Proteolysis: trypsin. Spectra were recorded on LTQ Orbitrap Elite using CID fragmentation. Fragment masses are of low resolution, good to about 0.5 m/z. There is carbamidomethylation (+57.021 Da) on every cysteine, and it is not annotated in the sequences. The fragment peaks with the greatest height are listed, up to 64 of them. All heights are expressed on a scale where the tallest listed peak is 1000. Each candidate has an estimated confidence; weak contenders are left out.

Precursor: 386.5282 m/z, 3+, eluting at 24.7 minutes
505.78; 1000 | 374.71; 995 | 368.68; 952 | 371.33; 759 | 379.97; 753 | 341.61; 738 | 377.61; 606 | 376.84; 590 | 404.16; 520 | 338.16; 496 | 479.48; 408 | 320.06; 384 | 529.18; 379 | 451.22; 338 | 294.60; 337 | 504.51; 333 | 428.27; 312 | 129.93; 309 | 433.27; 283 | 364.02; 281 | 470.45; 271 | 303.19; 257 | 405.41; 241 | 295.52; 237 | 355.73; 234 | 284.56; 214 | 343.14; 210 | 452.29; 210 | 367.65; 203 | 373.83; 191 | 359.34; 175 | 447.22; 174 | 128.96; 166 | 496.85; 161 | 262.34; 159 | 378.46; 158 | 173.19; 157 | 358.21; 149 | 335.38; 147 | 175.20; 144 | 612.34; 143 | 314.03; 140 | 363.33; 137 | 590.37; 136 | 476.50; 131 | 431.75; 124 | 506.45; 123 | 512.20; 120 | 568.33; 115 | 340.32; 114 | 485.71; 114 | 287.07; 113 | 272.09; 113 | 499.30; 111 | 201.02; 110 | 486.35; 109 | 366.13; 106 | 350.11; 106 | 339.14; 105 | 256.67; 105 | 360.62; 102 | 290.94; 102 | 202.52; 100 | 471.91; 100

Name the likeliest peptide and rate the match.
TVHTEWTQR
P(correct): 90%
Not ruled out: EAGFYWRTK - 5%

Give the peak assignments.
a2 = 173.19, y1 = 175.20, b2 = 201.02, b5 2+ = 284.56, y2 = 303.19, y7 3+ or b3-H2O = 320.06, b3 = 338.16, b6 2+ = 377.61, y3 = 404.16, b7 2+ = 428.27, y7 2+ = 479.48, y8 2+ = 529.18, b5 = 568.33, y4 = 590.37

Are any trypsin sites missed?
None present.

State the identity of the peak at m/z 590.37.
At m/z 590.37 the ion is y4, which denotes the last 4 residues (WTQR), charge 1+.